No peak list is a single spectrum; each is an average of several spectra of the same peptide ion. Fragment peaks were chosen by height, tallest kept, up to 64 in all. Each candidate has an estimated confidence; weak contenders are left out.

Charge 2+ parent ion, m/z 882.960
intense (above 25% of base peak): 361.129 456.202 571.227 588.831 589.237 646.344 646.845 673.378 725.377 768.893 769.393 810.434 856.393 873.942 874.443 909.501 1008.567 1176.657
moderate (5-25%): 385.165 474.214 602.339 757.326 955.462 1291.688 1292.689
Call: EVSSADPAVVHAEALAAK - very high, 99%
Modified residues: none | Intensity explained: 100% | Residues the ladder does not order: E1-V2, S4-A5, P7-A8, E13-K18
Peak identities: [(361.129, "int SSAD"), (385.165, "b4-18"), (456.202, "b5-18"), (474.214, "b5"), (571.227, "b6-18"), (588.831, "y12^2"), (589.237, "b6"), (602.339, "y6"), (646.344, "y13^2"), (646.845, "y13^2 iso1"), (673.378, "y7"), (725.377, "y15^2"), (757.326, "b8"), (768.893, "y16^2"), (769.393, "y16^2 iso1"), (810.434, "y8"), (856.393, "b9"), (873.942, "p-18^2"), (874.443, "p-18^2 iso1"), (909.501, "y9"), (955.462, "b10"), (1008.567, "y10"), (1176.657, "y12"), (1291.688, "y13"), (1292.689, "y13 iso1")]

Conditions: The analysed material came from Zea mays. Fragmentation by CID.